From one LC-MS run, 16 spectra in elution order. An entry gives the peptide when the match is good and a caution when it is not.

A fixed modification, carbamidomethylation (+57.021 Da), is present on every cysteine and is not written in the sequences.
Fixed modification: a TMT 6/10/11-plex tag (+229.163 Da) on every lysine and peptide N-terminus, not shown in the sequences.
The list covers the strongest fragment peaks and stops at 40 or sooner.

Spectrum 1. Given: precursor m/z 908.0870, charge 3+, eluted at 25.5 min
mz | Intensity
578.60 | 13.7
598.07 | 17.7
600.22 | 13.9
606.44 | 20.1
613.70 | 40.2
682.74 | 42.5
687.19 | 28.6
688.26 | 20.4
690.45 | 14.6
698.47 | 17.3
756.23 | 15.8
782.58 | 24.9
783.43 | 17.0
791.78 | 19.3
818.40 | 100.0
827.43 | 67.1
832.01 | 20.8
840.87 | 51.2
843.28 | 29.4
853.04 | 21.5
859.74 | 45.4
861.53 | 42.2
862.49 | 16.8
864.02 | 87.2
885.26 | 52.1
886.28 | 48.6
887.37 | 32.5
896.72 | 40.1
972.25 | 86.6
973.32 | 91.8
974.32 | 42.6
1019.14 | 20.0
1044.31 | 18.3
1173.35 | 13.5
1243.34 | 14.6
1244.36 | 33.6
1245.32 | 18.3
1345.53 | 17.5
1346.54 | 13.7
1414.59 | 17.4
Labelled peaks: 687.19 -> y6, 885.26 -> y8 +PT, 972.25 -> y9 +S, 606.44 -> y12 2+ +PAA, 1243.34 -> b10, 840.87 -> b14 2+, 791.78 -> b14-H3PO4 2+, 756.23 -> b12 2+ or b13-H3PO4 2+
Call: PAAQSEEETATS(ph)PAASPTPQSAER
ID confidence: speculative, 35%
Close rivals: PAAQS(ph)EEETATSPAASPTPQSAER [speculative, 10%]; PAAQSEEET(ph)ATSPAASPTPQSAER [speculative, 5%]; something unlisted [tentative, 50%]

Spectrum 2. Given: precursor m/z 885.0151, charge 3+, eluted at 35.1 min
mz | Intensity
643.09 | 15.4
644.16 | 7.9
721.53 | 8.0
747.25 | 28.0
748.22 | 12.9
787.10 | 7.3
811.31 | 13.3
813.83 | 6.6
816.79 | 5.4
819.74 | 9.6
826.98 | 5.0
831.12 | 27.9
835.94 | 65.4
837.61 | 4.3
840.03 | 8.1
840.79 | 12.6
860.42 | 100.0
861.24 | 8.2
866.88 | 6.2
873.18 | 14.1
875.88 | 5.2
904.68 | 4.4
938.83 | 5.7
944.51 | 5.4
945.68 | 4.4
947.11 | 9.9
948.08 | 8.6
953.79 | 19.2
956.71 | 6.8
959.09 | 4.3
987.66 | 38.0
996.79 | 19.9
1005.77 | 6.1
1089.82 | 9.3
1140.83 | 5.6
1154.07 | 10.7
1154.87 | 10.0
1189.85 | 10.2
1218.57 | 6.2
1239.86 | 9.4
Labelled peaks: 947.11 -> y7, 953.79 -> y15 2+, 747.25 -> b5, 1239.86 -> b19 2+, 748.22 -> b5 13C
Call: SSTLEPEDEDDEEDEDT(ph)MTR isolated at M+1
ID confidence: speculative, 30%
Close rivals: SSTLEPEDEDDEEDEDTMT(ph)R isolated at M+1 [speculative, 20%]; something unlisted [tentative, 50%]

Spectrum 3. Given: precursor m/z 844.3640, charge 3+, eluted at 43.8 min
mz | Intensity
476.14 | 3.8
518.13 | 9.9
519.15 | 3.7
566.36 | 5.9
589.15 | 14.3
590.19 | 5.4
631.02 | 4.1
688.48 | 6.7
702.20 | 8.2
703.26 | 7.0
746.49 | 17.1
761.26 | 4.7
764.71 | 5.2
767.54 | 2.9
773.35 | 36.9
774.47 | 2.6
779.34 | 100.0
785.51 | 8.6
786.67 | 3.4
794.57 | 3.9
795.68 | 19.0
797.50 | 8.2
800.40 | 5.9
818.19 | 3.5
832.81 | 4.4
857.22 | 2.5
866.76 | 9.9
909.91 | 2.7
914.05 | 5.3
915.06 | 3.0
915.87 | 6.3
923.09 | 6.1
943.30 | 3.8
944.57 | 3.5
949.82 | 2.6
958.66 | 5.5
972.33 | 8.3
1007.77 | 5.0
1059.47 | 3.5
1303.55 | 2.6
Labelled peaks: 518.13 -> y5, 589.15 -> y6 +A, 702.20 -> y7 +I, 943.30 -> y9 +QL, 794.57 -> b10 2+, 972.33 -> b13 2+ +QLI, 566.36 -> b7-H3PO4 2+, 688.48 -> b9-H3PO4 2+, 785.51 -> b10-H2O 2+, 866.76 -> b12-H3PO4 2+, 923.09 -> b13-H3PO4 2+, 958.66 -> b14-H3PO4 2+, 797.50 -> y14-H2O 2+ or y8-H2O, 519.15 -> y5 13C, 590.19 -> y6 13C
Call: S(ph)RTS(ph)VQT(ph)EDDQLIAGQSAR
ID confidence: tentative, 40%
Close rivals: SRT(ph)S(ph)VQT(ph)EDDQLIAGQSAR [speculative, 25%]; S(ph)RT(ph)SVQT(ph)EDDQLIAGQSAR [speculative, 15%]; S(ph)RT(ph)S(ph)VQTEDDQLIAGQSAR [speculative, 5%]; something unlisted [speculative, 15%]

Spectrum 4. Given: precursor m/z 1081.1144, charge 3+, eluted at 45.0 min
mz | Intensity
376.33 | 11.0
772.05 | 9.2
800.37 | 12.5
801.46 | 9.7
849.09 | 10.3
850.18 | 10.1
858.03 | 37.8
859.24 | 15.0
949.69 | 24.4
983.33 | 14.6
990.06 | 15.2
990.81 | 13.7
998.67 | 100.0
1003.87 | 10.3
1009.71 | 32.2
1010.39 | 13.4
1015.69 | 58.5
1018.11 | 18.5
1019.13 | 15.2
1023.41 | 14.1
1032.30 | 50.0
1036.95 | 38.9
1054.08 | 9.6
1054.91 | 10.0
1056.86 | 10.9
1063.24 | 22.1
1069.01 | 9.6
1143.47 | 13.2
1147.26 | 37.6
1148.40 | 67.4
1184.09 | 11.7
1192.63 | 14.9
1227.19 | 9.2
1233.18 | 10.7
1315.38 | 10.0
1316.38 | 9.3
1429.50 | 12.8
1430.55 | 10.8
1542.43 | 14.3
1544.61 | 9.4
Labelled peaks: 858.03 -> y5, 849.09 -> y12 2+, 1147.26 -> b8, 1315.38 -> b10 +PA, 1429.50 -> b11 +N, 772.05 -> b12 2+ +N, 1227.19 -> y8-H2O, 1542.43 -> y11-H3PO4, 800.37 -> y12-H3PO4 2+ or b13 2+, 949.69 -> y15-H3PO4 2+ or b16-H3PO4 2+, 998.67 -> y15 2+ or b16 2+, 1018.11 -> b7 or y7-H3PO4, 1063.24 -> b17 2+ or y17-H3PO4 2+, 1316.38 -> b10 13C, 1430.55 -> b11 13C
Call: TPEDSVCEPANNGVS(ph)EEEES(ph)EGEK isolated at M+1
ID confidence: tentative, 40%
Close rivals: TPEDSVCEPANN(deam)GVS(ph)EEEES(ph)EGEK [speculative, 35%]; TPEDSVCEPAN(deam)NGVS(ph)EEEES(ph)EGEK [speculative, 10%]; something unlisted [speculative, 15%]
Protein match: Serum response factor-binding protein 1 (Srfbp1, Q9CZ91)

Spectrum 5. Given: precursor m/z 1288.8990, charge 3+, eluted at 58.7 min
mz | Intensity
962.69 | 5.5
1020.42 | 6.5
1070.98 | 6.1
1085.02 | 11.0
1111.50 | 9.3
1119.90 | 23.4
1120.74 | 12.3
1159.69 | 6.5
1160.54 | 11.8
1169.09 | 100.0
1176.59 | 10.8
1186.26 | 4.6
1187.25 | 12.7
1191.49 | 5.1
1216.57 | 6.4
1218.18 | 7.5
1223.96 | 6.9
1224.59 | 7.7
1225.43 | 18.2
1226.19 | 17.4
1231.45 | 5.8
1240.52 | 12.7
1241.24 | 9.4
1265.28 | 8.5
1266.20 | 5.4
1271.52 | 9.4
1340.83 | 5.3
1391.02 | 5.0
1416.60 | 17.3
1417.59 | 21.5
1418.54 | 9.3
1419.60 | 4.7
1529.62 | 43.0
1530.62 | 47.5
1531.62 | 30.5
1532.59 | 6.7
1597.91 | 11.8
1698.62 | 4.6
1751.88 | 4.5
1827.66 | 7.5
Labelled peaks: 1265.28 -> y8, 1119.90 -> y17 2+, 1224.59 -> y19 2+ +LP, 1416.60 -> b11, 1529.62 -> b12 +L, 1340.83 -> y22-H3PO4 2+, 1266.20 -> y8 13C, 1530.62 -> b12 13C
Call: QADVADQQTTELPAENGETENQS(ph)PAS(ph)EEEK isolated at M+1
ID confidence: tentative, 50%
Close rivals: QADVADQQTTELPAEN(deam)GETENQS(ph)PAS(ph)EEEK [speculative, 15%]; something unlisted [speculative, 35%]

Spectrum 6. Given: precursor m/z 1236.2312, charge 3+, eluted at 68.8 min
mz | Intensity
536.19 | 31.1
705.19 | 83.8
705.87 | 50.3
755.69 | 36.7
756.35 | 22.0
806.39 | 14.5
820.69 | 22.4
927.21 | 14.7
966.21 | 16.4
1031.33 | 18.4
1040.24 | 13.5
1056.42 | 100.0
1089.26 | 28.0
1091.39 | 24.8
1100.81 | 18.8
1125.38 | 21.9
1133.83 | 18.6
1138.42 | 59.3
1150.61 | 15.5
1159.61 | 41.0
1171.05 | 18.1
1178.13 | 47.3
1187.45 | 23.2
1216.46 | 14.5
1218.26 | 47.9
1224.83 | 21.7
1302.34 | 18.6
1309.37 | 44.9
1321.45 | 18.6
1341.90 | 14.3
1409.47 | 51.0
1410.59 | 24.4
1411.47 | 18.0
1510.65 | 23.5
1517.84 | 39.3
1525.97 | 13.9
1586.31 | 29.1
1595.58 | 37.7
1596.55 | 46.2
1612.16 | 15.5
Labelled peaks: 536.19 -> y2 +CK, 806.39 -> y5 +GNV, 1409.47 -> y11, 705.19 -> y11 2+, 1510.65 -> y12 +T, 755.69 -> y12 2+, 1056.42 -> y19 2+, 1309.37 -> y23 2+, 1595.58 -> b12, 1216.46 -> y22-H2O 2+, 1321.45 -> b25-H3PO4 2+, 927.21 -> b16 2+ or y15 2+, 1410.59 -> y11 13C, 1596.55 -> b12 13C
Call: VDEETSQAS(ph)PLEGGGSNVETPSTSACGNVCK isolated at M+1
ID confidence: tentative, 55%
Close rivals: VDEETSQASPLEGGGS(ph)NVETPSTSACGNVCK isolated at M+1 [speculative, 10%]; VDEETS(ph)QASPLEGGGSNVETPSTSACGNVCK isolated at M+1 [speculative, 5%]; VDEETSQAS(ph)PLEGGGSN(deam)VETPSTSACGNVCK [speculative, 5%]; something unlisted [speculative, 25%]

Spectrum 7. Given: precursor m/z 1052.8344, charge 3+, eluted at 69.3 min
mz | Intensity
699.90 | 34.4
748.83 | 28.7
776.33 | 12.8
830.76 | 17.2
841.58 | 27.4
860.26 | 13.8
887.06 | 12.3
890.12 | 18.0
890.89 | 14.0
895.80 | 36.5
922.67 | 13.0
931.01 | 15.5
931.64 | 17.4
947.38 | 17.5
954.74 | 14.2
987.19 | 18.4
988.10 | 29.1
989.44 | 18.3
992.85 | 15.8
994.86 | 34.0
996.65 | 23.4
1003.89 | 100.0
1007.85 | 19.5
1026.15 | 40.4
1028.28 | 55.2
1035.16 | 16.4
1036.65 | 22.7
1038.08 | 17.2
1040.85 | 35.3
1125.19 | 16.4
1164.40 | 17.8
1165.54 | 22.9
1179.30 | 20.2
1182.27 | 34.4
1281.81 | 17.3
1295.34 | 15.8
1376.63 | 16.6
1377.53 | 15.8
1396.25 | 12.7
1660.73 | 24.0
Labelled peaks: 776.33 -> y5, 1376.63 -> y11, 830.76 -> y14 2+ +PGE, 996.65 -> b16 2+, 699.90 -> b11-H3PO4 2+, 841.58 -> b14-H3PO4 2+, 947.38 -> b16-H3PO4 2+, 1125.19 -> b19-H2O 2+, 1281.81 -> b22-H2O 2+, 748.83 -> b11 2+ or b12-H3PO4 2+, 890.12 -> b15-H3PO4 2+ or b14 2+, 1377.53 -> y11 13C
Call: DQANEGRES(ph)AEPGEPDSSTLSLAEK isolated at M+1
ID confidence: tentative, 60%
Close rivals: something unlisted [tentative, 40%]

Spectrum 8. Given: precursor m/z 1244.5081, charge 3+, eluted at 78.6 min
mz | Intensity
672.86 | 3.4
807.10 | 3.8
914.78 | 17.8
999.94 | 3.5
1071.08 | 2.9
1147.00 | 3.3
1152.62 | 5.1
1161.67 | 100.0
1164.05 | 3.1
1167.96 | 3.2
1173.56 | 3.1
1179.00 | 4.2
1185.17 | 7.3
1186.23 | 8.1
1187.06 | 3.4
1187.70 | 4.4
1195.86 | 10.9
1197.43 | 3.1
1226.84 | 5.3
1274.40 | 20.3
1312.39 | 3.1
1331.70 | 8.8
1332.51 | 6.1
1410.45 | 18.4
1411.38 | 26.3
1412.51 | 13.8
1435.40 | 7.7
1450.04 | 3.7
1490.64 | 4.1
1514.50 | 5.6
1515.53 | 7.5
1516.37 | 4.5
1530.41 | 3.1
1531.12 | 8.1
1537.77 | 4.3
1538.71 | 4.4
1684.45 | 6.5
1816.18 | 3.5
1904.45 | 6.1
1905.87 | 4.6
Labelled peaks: 1514.50 -> y12, 914.78 -> y16 2+, 1185.17 -> b9, 1410.45 -> b12 +PGA, 1312.39 -> b12-H3PO4
Call: ADGDS(ph)DAEDPGAPPEAVGAGQPEDEEDDAEYFR isolated at M+1
ID confidence: tentative, 40%
Close rivals: ADGDS(ph)DAEDPGAPPEAVGAGQ(deam)PEDEEDDAEYFR [speculative, 15%]; something unlisted [tentative, 45%]

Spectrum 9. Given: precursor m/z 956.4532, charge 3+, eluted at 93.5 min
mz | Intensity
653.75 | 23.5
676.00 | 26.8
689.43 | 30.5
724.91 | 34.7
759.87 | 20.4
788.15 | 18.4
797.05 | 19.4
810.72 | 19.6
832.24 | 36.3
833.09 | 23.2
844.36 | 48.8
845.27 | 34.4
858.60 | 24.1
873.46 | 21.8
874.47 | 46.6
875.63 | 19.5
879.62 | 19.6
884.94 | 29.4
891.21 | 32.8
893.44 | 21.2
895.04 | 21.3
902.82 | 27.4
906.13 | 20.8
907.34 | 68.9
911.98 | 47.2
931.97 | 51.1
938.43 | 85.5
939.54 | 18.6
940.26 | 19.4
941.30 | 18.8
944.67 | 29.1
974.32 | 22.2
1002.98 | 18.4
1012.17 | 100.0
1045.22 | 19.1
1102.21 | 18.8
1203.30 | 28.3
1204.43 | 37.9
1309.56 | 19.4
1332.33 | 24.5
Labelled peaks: 844.36 -> y8, 895.04 -> y18 2+, 653.75 -> b9 2+, 689.43 -> b10 2+ +A, 724.91 -> b11 2+ +A, 797.05 -> b13 2+ +SG, 832.24 -> b14 2+ +A, 1012.17 -> b17 2+ +TEE, 676.00 -> b11-H3PO4 2+, 938.43 -> b16-H2O 2+, 1002.98 -> b17-H2O 2+
Call: SNS(ph)TEHLLDAASGATEEPTEATLGR isolated at M+1
ID confidence: tentative, 40%
Close rivals: SNST(ph)EHLLDAASGATEEPTEATLGR isolated at M+1 [speculative, 25%]; S(ph)NSTEHLLDAASGATEEPTEATLGR isolated at M+1 [speculative, 15%]; something unlisted [speculative, 20%]

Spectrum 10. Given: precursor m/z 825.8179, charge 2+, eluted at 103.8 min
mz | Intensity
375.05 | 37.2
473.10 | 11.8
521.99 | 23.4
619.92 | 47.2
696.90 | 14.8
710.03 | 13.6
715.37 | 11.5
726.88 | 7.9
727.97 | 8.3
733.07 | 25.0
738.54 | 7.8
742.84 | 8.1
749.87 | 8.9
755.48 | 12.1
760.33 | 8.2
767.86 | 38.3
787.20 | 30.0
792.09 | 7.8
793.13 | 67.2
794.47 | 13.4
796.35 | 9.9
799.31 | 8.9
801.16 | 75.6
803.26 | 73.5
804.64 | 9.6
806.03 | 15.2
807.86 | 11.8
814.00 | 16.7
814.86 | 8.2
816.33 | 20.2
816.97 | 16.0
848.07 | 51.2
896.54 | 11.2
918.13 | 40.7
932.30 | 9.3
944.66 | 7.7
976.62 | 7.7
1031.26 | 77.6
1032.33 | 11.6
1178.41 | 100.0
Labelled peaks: 473.10 -> y4, 619.92 -> y5 +F, 733.07 -> y6 +L, 848.07 -> y7 +D, 803.26 -> b5, 918.13 -> b6 +D, 1031.26 -> b7 +L, 1178.41 -> b8 +F, 375.05 -> y4-H3PO4, 521.99 -> y5-H3PO4, 816.97 -> precursor-H2O 2+, 1032.33 -> b7 13C
Call: DDDDIDLFGS(ph)DD
ID confidence: tentative, 55%
Close rivals: something unlisted [tentative, 45%]

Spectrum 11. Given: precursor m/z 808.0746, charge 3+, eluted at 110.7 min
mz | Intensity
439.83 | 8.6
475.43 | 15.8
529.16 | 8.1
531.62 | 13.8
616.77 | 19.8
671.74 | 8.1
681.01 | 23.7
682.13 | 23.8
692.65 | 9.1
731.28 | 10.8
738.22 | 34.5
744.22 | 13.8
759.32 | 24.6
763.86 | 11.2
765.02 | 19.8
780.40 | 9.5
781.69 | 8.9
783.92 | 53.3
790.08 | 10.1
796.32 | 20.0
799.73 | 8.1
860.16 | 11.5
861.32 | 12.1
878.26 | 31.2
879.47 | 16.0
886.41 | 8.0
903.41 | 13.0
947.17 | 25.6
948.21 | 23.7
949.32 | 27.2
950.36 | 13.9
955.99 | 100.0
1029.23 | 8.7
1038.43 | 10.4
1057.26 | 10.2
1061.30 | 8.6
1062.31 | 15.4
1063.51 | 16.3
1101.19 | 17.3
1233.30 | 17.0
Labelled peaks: 731.28 -> y6, 860.16 -> y7 +E, 947.17 -> y8 +S, 616.77 -> y11 2+ +N(deam)GL, 765.02 -> b5, 878.26 -> b6 +I, 949.32 -> b7 +A, 1062.31 -> b8 +L, 682.13 -> b11 2+ +QN(deam)G, 738.22 -> b12 2+ +L, 781.69 -> b13 2+ +S, 780.40 -> b6-H3PO4, 950.36 -> b7 13C
Call: T(ph)ASPVIALQN(deam)GLSEDEALQR
ID confidence: fair, 65%
Close rivals: TAS(ph)PVIALQNGLSEDEALQR isolated at M+1 [speculative, 10%]; something unlisted [speculative, 25%]

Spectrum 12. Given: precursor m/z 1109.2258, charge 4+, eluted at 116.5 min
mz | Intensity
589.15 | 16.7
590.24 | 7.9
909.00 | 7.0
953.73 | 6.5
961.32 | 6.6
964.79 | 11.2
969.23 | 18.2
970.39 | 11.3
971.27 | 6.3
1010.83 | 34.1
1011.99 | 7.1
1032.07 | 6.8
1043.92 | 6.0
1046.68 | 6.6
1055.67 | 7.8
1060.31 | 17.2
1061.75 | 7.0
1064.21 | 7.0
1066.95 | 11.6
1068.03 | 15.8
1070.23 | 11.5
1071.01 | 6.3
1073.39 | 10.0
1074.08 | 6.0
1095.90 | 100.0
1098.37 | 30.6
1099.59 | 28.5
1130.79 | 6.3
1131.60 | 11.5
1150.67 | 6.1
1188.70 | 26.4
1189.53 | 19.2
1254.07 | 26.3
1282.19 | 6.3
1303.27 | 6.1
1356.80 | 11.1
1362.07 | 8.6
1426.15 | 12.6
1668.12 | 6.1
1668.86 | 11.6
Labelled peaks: 1010.83 -> y14 2+, 1066.95 -> y15 2+ +L, 1095.90 -> y16 2+ +G, 1130.79 -> y17 2+ +A, 1188.70 -> y18 2+ +D, 1303.27 -> y20 2+ +TE, 1668.12 -> y26 2+, 589.15 -> b3 +EET, 969.23 -> b7, 1098.37 -> b8 +E, 1150.67 -> b19 2+, 1046.68 -> y16-H3PO4 2+, 590.24 -> b3 13C, 970.39 -> b7 13C
Call: EETPPSVEPEEEEDTEDAGLDDWEAMAS(ph)DEEREK isolated at M+2
ID confidence: fair, 75%
Close rivals: EETPPSVEPEEEEDT(ph)EDAGLDDWEAMASDEEREK isolated at M+2 [speculative, 10%]
Protein match: Eukaryotic translation initiation factor 5B (Eif5b, Q05D44)

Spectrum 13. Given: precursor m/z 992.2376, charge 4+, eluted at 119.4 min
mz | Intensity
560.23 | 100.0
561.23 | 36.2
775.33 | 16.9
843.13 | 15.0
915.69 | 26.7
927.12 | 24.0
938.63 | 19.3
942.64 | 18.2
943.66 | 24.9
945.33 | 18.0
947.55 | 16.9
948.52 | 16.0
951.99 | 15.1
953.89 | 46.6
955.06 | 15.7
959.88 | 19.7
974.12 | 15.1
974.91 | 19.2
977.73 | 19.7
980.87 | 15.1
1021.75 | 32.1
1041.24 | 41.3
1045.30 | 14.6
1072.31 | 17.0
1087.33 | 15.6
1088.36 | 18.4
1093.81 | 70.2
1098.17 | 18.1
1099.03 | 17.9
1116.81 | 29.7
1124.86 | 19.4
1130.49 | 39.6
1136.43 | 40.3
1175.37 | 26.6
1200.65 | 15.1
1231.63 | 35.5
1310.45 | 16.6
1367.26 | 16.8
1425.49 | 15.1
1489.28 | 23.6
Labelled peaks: 560.23 -> y3 +PSK, 775.33 -> y5 +SQ, 843.13 -> y21 3+, 1124.86 -> b18 2+, 1310.45 -> b22 2+, 1041.24 -> b16 2+ or y26 3+, 561.23 -> y3 13C
Call: EMPGSNIESS(ph)PEVEERPAVLSALDQSQSQPSK isolated at M+1
ID confidence: speculative, 25%
Close rivals: EMPGSN(deam)IESS(ph)PEVEERPAVLSALDQSQSQPSK [speculative, 20%]; something unlisted [tentative, 55%]

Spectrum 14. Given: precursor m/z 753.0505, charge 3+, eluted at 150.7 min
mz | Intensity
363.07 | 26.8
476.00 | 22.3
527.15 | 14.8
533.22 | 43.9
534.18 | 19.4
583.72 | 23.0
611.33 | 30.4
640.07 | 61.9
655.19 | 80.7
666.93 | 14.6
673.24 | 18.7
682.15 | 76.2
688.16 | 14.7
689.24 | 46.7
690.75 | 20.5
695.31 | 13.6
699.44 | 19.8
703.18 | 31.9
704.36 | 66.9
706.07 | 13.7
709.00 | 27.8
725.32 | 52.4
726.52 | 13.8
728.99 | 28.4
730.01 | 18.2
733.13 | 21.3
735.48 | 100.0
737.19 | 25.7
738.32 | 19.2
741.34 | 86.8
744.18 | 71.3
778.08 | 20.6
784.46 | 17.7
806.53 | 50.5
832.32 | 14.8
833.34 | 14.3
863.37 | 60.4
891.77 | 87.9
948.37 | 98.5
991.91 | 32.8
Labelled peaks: 363.07 -> y3 +STR, 476.00 -> y4 +I, 533.22 -> y5 +G, 703.18 -> y7 +GL, 832.32 -> y8 +E, 583.72 -> b9 2+, 640.07 -> b10 2+ +L, 778.08 -> b12 2+ +FE, 806.53 -> b13 2+ +G, 863.37 -> b14 2+ +L, 891.77 -> b15 2+ +G, 948.37 -> b16 2+ +I, 991.91 -> b17 2+ +S, 704.36 -> b11-H2O 2+, 728.99 -> b12-H3PO4 2+
Call: TTT(ph)PPDSGVLFEGLGISTR
ID confidence: tentative, 45%
Close rivals: TTTPPDS(ph)GVLFEGLGISTR [speculative, 10%]; TT(ph)TPPDSGVLFEGLGISTR [speculative, 10%]; something unlisted [speculative, 35%]

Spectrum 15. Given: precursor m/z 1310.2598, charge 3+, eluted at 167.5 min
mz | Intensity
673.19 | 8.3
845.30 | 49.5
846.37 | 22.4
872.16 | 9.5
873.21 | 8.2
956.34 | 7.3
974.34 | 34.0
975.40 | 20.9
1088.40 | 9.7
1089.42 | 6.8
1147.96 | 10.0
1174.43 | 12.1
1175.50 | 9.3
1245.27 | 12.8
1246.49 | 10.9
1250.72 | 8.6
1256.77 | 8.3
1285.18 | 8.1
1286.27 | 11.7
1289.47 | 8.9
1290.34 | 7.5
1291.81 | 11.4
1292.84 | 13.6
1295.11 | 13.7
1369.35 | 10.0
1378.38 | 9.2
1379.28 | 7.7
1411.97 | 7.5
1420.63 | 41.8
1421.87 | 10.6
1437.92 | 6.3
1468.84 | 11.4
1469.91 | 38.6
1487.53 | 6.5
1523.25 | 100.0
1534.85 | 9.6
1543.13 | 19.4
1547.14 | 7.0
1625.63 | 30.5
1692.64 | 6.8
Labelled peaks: 845.30 -> y5, 974.34 -> y6 +E, 1174.43 -> y8 +SL, 1420.63 -> y22 2+, 1088.40 -> b8, 1147.96 -> b18 2+, 956.34 -> y6-H2O, 1292.84 -> b21-H3PO4 2+, 846.37 -> y5 13C, 975.40 -> y6 13C, 1089.42 -> b8 13C
Call: DTVNNVDTSSS(ph)DFTMLQEMEEASLEPENEK isolated at M+1
ID confidence: speculative, 30%
Close rivals: DTVNNVDTSS(ph)SDFTMLQEMEEASLEPENEK isolated at M+1 [speculative, 30%]; DTVNNVDTS(ph)SSDFTMLQEMEEASLEPENEK isolated at M+1 [speculative, 10%]; DTVNNVDTSSSDFT(ph)MLQEMEEASLEPENEK isolated at M+1 [speculative, 5%]; something unlisted [speculative, 25%]

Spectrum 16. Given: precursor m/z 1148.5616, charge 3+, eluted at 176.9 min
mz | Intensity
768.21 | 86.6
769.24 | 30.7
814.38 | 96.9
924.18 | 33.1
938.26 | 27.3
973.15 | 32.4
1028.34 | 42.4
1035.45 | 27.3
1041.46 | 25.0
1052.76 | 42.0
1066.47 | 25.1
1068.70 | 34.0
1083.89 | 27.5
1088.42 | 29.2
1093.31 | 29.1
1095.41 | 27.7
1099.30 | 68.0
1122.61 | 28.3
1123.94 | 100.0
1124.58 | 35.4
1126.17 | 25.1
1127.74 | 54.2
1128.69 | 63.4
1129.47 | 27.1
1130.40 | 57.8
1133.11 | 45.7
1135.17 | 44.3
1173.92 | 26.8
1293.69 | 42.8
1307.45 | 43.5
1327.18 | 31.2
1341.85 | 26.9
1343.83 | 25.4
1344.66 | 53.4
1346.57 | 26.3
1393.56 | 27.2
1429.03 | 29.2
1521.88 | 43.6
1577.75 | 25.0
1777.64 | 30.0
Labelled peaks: 814.38 -> y7, 1028.34 -> y9 +TL, 1099.30 -> y10 +A, 1124.58 -> y20 2+, 768.21 -> b6, 1035.45 -> b9 +PGI, 1429.03 -> b25 2+, 1577.75 -> b28 2+ +NAI, 1041.46 -> b18-H2O 2+, 1066.47 -> b19-H3PO4 2+, 769.24 -> b6 13C
Call: TVPAAVPGICFLSGGM(ox)S(ph)EEDATLNLNAINR isolated at M+1
ID confidence: speculative, 30%
Close rivals: TVPAAVPGICFLS(ph)GGM(ox)SEEDATLNLNAINR isolated at M+1 [speculative, 25%]; something unlisted [tentative, 45%]

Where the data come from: Biological source: Mus musculus. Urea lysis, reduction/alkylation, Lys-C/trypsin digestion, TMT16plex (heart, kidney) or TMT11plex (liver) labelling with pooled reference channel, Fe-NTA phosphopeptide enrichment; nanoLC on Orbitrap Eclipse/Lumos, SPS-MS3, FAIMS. The sample: strain: Collaborative Cross strains (mixed in multiplex); material: liver; treatment: fasted 6 hours; extract: Fe-NTA phosphopeptide enrichment; multiplexed samples: male and female mice of 58 Collaborative Cross strains plus pooled reference. Proteolysis: trypsin. Acquired with CID fragmentation. Low-resolution MS/MS; allow 0.5 m/z on fragment masses.